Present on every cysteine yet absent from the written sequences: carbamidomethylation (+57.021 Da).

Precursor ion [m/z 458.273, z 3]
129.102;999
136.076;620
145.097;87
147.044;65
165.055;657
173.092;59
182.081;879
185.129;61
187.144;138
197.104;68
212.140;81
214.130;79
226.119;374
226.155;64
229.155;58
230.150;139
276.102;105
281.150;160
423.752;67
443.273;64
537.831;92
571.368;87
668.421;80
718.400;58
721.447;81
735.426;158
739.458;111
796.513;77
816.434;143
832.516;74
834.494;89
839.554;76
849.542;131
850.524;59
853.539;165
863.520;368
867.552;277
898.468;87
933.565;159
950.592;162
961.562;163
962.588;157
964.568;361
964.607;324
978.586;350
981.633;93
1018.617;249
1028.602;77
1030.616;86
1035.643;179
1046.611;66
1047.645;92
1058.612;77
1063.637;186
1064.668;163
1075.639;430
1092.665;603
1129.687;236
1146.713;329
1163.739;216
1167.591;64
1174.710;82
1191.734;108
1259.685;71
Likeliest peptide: KTKGRPKAPQVY 99%
Theoretical neutral mass: 1371.7987 Da
Intensity explained: 39%
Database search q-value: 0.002
Measured neutral mass: 1371.797 Da
Assigned peaks: 136.076 immonium Y, 182.081 y1, 212.140 b2-H2O, 230.150 b2, 281.150 y2, 443.273 internal-TKGR, 537.831 b10-H2O++, 571.368 b5, 668.421 b6, 796.513 b7, 839.554 a8, 849.542 b8-H2O, 850.524 b8-NH3, 867.552 b8, 964.607 b9, 1064.668 a10, 1075.639 b10-NH3, 1092.665 b10, 1163.739 a11, 1174.710 b11-NH3, 1191.734 b11

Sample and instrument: The biological material was derived from Caenorhabditis elegans. The sample: strain: syp-4::ha(ie29); gfp::cosa-1(meIs8); genotype: HA-tagged SYP-4, GFP-tagged COSA-1; material: meiotic nuclei from germline; time: young adult (48 hours after L1); medium: peptone-enriched nematode growth medium with E. coli OP50; treatment: bait: anti-HA antibody (SYP-4::HA); extract: anti-HA immunoprecipitation, in-gel digestion. Protein digestion was performed with chymotrypsin.